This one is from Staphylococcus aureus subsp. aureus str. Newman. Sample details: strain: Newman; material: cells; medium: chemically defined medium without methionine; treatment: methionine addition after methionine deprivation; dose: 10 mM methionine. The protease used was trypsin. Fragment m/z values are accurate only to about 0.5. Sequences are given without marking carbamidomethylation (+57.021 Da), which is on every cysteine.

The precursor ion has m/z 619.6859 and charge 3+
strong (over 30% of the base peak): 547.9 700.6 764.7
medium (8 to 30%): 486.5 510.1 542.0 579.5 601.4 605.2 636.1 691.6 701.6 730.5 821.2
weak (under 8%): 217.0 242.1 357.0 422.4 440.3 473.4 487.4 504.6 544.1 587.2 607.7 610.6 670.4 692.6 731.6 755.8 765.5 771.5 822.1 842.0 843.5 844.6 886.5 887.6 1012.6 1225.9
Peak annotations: 473.4 = y4, 601.4 = y5 +Q, 730.5 = y6 +E, 843.5 = y7 +I, 422.4 = y7++, 486.5 = y8++ +K, 544.1 = y9++ +D, 579.5 = y10++ +A, 636.1 = y11++ +I, 700.6 = y12++ +E, 764.7 = y13++ +K, 510.1 = y13+++, 821.2 = y14++ +I, 547.9 = y14+++, 771.5 = b7, 886.5 = b8 +D, 842.0 = b15++, 691.6 = y12-H2O++, 440.3 = b4-H2O, 731.6 = y6 isotope, 844.6 = y7 isotope, 887.6 = b8 isotope
Candidate: TDIKEIADKIEQGIKR
How sure: near certain, 99%
Also possible: nothing close
Cleavages seen: 12 of 15; Protein: ATP-dependent 6-phosphofructokinase (pfkA, A6QHN3); Position in protein: 198-213; Taxon: Staphylococcus aureus; Measured neutral mass: 1856.036 Da